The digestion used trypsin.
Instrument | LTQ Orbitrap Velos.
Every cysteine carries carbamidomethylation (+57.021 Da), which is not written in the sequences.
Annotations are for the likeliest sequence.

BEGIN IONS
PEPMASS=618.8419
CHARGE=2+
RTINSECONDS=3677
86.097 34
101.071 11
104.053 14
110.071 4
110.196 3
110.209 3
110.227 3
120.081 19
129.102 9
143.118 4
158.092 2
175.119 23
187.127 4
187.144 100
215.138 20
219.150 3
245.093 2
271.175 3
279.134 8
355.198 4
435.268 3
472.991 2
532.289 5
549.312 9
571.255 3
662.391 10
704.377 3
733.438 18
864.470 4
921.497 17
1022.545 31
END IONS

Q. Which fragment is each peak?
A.
175.12 → y1
435.27 → y3
549.31 → y4
662.39 → y5
733.44 → y6
864.47 → y7
921.50 → y8
1022.55 → y9
215.14 → b2
158.09 → y1-NH3
271.18 → y2-NH3
532.29 → y4-NH3
355.20 → b4-H2O
187.14 → a2
86.10 → imm. L/I
104.05 → imm. M
120.08 → imm. F

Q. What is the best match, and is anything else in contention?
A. TLTGMALNFIR
Estimated confidence: near certain

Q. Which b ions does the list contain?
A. b2.

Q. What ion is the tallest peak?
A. At m/z 187.144: a2, corresponding to the first 2 residues (TL), charge 1+, minus CO.

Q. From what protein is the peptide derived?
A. Collagen alpha-1(XII) chain (COL12A1, Q99715), residues 1276 to 1286.

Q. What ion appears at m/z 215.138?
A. The signal at m/z 215.138 corresponds to b2, namely the first 2 residues (TL), charge 1+.